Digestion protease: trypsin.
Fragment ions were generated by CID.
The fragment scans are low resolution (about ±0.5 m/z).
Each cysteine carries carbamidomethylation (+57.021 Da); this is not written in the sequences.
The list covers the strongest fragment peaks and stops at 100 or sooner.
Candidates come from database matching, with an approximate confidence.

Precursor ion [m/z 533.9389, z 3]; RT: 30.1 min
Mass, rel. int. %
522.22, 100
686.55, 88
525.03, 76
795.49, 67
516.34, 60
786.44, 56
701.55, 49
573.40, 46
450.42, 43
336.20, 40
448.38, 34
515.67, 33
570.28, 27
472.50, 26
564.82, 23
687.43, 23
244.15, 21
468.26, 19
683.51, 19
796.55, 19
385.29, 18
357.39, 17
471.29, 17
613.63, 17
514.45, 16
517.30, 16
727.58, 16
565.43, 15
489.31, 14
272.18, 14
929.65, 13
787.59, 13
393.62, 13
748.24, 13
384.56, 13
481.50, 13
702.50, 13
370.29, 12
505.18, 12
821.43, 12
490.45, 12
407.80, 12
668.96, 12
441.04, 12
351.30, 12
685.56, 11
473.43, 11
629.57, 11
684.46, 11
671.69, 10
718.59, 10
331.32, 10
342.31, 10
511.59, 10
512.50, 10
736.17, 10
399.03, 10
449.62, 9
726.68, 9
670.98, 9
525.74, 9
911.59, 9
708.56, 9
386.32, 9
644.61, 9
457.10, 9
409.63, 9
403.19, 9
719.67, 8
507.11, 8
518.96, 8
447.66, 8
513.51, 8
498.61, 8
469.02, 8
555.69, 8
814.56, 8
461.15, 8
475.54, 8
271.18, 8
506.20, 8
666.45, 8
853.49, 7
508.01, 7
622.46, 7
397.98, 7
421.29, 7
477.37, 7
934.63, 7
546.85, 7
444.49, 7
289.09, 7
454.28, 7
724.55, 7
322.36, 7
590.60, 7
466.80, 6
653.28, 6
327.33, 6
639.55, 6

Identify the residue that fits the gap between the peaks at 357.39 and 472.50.
The two peaks differ by 115.11; this matches aspartate (D), residue mass 115.03.

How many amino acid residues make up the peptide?
Its length is 14 residues.

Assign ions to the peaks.
336.20: b6++ | 357.39: y3+ | 407.80: y7++ | 450.42: b8++ | 471.29: b4+ | 472.50: y4+ | 473.43: y4+ M+1 | 514.45: b9++ | 515.67: y9++ | 564.82: b10++ | 570.28: b5+ | 573.40: y5+ | 622.46: b11++ | 670.98: b12++ | 701.55: y6+ | 702.50: y6+ M+1 | 727.58: b13++ | 786.44: b7+ | 787.59: b7+ M+1 | 814.56: y7+ | 929.65: y8+

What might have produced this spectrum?
HSVM(+15.99)VTDLQTDPLK
Est. probability: 95%
Could also be: -

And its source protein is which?
General stress protein Ctc (ctc, P14194), residues 69 to 82.

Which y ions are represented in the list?
y3, y4, y5, y6, y7, y8 and y9.

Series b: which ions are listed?
b4, b5, b6, b7, b8, b9, b10, b11, b12 and b13.